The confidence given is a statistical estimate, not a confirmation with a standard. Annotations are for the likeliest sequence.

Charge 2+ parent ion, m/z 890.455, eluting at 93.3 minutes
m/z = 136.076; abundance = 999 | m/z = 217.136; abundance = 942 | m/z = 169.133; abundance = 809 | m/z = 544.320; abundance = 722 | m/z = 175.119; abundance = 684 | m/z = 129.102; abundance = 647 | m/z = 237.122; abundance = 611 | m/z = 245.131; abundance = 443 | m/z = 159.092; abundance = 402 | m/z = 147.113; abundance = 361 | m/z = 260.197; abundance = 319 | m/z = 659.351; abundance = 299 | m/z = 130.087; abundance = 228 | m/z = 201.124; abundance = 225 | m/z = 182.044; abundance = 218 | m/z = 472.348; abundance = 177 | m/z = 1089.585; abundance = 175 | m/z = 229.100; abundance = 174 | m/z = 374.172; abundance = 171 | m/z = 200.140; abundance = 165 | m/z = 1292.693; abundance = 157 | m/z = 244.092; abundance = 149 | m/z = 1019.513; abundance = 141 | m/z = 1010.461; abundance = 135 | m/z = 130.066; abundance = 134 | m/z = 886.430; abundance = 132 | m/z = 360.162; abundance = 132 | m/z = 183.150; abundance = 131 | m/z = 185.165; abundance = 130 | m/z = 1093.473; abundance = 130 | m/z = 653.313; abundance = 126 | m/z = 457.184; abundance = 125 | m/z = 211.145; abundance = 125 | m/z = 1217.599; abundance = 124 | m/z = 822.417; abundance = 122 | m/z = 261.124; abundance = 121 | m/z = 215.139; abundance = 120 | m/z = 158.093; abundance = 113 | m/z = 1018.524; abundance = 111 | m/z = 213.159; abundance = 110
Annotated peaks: 129.10 (y1-H2O), 130.09 (y1-NH3), 147.11 (y1), 217.14 (a2), 245.13 (b2), 260.20 (y2), 360.16 (b3), 472.35 (y4), 1292.69 (y11)
Proposed sequence: LMDQGFDEQMLLVLK (fairly high)
Chemical formula: C79H130N18O24S2 | Theoretical neutral mass: 1778.8947 Da | Share of listed intensity explained: 30% | Bond coverage: 6 of 14 | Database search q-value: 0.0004 | Measured neutral mass: 1778.895 Da | Order taken from the database: L1-M2, G5-L11, L12-V13

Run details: The sample analysed here came from Arabidopsis thaliana. Sample conditions: strain: Col-0; material: roots; treatment: naphthyl acetic acid; dose: 5 µM; time: 3 days after treatment (17 days growth); medium: 0.3x Murashige and Skoog, 1% sucrose, liquid; extract: anti-GFP co-immunoprecipitation of crosslinked microsomes. Protease: trypsin. The measurements were made on Q Exactive.